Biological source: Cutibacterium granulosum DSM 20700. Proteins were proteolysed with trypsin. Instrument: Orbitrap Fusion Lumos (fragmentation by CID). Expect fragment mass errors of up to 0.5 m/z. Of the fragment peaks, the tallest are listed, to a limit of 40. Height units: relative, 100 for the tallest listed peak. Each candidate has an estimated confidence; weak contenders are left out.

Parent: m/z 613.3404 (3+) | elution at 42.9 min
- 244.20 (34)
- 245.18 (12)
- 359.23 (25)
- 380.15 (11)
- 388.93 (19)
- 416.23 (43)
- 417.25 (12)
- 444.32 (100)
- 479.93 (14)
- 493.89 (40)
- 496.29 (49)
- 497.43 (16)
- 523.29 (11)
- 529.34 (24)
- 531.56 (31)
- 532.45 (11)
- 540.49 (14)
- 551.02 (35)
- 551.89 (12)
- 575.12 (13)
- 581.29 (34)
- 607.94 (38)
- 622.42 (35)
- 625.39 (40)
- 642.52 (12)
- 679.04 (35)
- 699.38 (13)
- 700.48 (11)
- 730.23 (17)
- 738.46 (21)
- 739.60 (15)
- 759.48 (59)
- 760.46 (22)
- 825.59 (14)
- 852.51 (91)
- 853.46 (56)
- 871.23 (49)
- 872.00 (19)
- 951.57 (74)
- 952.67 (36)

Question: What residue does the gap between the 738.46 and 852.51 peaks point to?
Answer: Difference 114.05, in line with asparagine (N) (residue mass 114.04).

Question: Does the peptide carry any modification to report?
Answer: No, nothing to report.

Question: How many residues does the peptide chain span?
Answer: Length: 17 residues.

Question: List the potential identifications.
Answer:
1) PPGTGIVHQVNLEHLAR (99%)

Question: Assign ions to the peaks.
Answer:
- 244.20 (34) unassigned
- 245.18 (12) unassigned
- 359.23 (25) y3
- 380.15 (11) b8^2+
- 388.93 (19) unassigned
- 416.23 (43) unassigned
- 417.25 (12) unassigned
- 444.32 (100) b9^2+
- 479.93 (14) unassigned
- 493.89 (40) b10^2+
- 496.29 (49) y4
- 497.43 (16) y4 13C
- 523.29 (11) b6
- 529.34 (24) unassigned
- 531.56 (31) unassigned
- 532.45 (11) unassigned
- 540.49 (14) y9^2+
- 551.02 (35) b11^2+
- 551.89 (12) unassigned
- 575.12 (13) unassigned
- 581.29 (34) y16^3+
- 607.94 (38) unassigned
- 622.42 (35) b7
- 625.39 (40) y5
- 642.52 (12) unassigned
- 679.04 (35) unassigned
- 699.38 (13) unassigned
- 700.48 (11) unassigned
- 730.23 (17) unassigned
- 738.46 (21) y6
- 739.60 (15) unassigned
- 759.48 (59) b8
- 760.46 (22) b8 13C
- 825.59 (14) unassigned
- 852.51 (91) y7
- 853.46 (56) y7 13C
- 871.23 (49) y16^2+
- 872.00 (19) unassigned
- 951.57 (74) y8
- 952.67 (36) y8 13C

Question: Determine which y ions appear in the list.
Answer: y3, y4, y5, y6, y7, y8, y9 and y16.

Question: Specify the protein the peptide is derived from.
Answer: Aconitate hydratase (acnA, U1GJL3), residues 169 to 185.